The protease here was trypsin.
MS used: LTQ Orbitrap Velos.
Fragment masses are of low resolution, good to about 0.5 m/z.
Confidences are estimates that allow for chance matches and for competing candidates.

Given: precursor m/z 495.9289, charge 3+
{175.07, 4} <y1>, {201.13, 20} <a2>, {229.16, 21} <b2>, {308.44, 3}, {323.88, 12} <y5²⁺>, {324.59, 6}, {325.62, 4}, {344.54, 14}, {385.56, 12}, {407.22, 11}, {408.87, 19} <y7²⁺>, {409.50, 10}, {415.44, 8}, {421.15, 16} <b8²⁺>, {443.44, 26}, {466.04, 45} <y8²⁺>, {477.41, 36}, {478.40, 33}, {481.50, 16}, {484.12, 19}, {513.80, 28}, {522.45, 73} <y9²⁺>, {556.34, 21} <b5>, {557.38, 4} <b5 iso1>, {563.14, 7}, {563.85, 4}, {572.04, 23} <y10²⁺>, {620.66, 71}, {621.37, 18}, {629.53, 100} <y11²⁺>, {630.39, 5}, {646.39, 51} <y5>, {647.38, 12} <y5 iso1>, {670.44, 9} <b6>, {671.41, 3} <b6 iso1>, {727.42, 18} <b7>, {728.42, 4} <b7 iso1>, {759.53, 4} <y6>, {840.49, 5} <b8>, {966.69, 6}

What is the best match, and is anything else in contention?
DLDVLNGLM(ox)NPIR - confident, 99%

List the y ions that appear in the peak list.
y1, y5, y6, y7, y8, y9, y10 and y11.

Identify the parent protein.
NADH dehydrogenase subunit 4 (ndhD3, P73394), residues 354 to 366.

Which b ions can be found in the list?
b2, b5, b6, b7 and b8.